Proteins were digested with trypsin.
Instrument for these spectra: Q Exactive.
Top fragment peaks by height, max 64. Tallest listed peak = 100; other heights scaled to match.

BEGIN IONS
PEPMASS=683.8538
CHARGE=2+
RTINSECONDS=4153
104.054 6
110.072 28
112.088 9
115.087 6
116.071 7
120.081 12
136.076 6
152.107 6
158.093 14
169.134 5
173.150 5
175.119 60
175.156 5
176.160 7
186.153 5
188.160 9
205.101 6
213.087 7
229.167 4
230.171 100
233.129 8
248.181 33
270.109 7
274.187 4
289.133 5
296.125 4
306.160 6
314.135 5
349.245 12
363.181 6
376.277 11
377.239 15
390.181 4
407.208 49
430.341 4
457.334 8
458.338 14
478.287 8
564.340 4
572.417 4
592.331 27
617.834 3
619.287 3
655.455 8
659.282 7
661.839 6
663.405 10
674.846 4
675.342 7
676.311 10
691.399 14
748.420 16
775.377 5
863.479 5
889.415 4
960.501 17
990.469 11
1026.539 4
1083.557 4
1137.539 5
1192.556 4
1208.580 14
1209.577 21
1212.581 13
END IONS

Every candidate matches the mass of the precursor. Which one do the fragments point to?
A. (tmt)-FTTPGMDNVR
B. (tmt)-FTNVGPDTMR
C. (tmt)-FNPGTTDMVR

Chosen: B ((tmt)-FTNVGPDTMR). Ion types: b and y; matched: 6 for A, 14 for B and 4 for C.

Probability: 99%
Peak labels: 175.12 is y1 +R, 306.16 is y2 +M, 407.21 is y3 +T, 619.29 is y5 +PD, 676.31 is y6 +G, 775.38 is y7 +V, 889.42 is y8 +N, 990.47 is y9 +T, 377.24 is b1 +(tmt)-F, 478.29 is b2 +T, 592.33 is b3 +N, 691.40 is b4 +V, 748.42 is b5 +G, 960.50 is b7 +PD, 158.09 is y1-NH3, 289.13 is y2-NH3, 390.18 is y3-NH3, 659.28 is y6-NH3, 349.25 is a1, 564.34 is a3, 663.41 is a4, 674.85 is precursor-H2O²⁺, 675.34 is precursor-NH3²⁺, 213.09 is PD internal, 270.11 is GPD internal, 296.13 is PDT-H2O internal, 314.14 is PDT internal, 104.05 is M immonium, 112.09 is R-NH3 immonium, 120.08 is F immonium, 230.17 is tag ion